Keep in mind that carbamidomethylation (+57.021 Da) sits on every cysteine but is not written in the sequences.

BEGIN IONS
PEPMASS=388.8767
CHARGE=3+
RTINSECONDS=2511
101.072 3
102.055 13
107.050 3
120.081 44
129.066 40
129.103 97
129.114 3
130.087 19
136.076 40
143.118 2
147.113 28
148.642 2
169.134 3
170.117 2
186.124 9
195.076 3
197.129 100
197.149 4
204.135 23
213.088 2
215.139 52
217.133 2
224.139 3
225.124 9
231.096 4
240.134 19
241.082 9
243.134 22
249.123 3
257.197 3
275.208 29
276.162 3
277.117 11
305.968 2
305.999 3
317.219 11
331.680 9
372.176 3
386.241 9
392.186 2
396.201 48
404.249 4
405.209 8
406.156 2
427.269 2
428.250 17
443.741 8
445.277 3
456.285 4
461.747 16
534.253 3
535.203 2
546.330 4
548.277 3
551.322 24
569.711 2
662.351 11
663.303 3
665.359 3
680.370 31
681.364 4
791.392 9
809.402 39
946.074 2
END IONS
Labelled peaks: 102.055: a1 | 120.081: imm. F | 129.103: y1-H2O | 130.087: y1-NH3 | 147.113: y1 | 215.139: a2 | 225.124: b2-H2O | 243.134: b2 | 249.123: internal EF-CO | 257.197: y2-H2O | 275.208: y2 | 276.162: y4++ | 277.117: internal EF | 331.680: y5-H2O++ | 372.176: internal IEE | 386.241: y3-H2O | 396.201: y6-H2O++ | 404.249: y3 | 405.209: y6++ | 461.747: y7++ | 534.253: internal EFEK | 535.203: internal EEFE | 551.322: y4 | 662.351: y5-H2O | 680.370: y5 | 791.392: y6-H2O | 809.402: y6
Matches: {"EIIEEFEKK": "99%"}
Modifications: none | Error: +0.7 ppm | Backbone bonds with an ion: 7 of 8 | Neutral mass: 1163.608 Da

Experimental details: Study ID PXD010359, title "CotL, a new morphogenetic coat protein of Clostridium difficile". Sample source (organism): Clostridioides difficile 630. Sample details: strain: 630; material: spores; extract: total spore proteins, urea 8 M. Digestion protease: trypsin. Acquired on Q Exactive HF with HCD.